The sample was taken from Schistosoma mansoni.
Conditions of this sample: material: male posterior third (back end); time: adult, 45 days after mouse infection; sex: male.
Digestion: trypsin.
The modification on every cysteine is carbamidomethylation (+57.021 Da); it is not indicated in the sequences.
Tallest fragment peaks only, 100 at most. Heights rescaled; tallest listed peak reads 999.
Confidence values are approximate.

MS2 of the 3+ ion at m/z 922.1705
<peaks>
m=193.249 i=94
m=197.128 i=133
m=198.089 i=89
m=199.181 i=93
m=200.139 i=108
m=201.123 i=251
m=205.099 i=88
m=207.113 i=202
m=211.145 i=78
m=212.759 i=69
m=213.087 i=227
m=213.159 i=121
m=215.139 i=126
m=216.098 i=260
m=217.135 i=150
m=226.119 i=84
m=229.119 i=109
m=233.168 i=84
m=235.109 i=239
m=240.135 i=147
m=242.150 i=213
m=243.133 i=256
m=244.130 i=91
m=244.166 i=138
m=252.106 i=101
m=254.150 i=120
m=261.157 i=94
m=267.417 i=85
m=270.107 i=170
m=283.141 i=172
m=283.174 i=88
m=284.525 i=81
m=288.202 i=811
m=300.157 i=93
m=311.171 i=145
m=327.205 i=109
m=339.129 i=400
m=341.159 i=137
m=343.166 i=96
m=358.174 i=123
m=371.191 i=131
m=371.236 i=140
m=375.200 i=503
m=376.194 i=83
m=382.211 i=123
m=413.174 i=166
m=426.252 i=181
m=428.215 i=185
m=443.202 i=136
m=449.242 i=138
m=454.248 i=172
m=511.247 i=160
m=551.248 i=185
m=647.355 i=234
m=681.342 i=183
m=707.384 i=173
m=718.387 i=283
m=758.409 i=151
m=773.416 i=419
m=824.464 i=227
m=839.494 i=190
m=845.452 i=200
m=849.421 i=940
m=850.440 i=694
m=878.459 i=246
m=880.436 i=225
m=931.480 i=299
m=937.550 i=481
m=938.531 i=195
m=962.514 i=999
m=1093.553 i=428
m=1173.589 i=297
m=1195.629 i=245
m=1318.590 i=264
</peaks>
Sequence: LPGWLGTLVISPDGSVLQSAGELVNNK
Probability correct: 0.90
Monoisotopic mass: 2763.4807 Da
Bonds covered: 7 of 26
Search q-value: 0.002
Protein: Late endosomal/lysosomal adaptor and MAPK and MTOR activator 4 (G4V5W4)
Neutral mass: 2763.490 Da
Order not fixed by the main ion series: L1-P2, G3-W4, L5-V9, I10-Q18, S19-A20, G21-V24, N26-K27
Ion assignments: y17-NH3^2+ 849.421 | y3 375.200 | b9 937.550 | y7 773.416 | y9 931.480 | internal-SAG 216.098 | a4 426.252 | b7-H2O 707.384 | b4 454.248 | internal-PDG 270.107 | internal-PGW 341.159 | internal-AGEL 371.191 | y3-NH3 358.174 | internal-LVN 327.205 | y2 261.157 | internal-GEL 300.157 | y2-NH3 244.130 | internal-SAG-H2O 198.089 | b2 211.145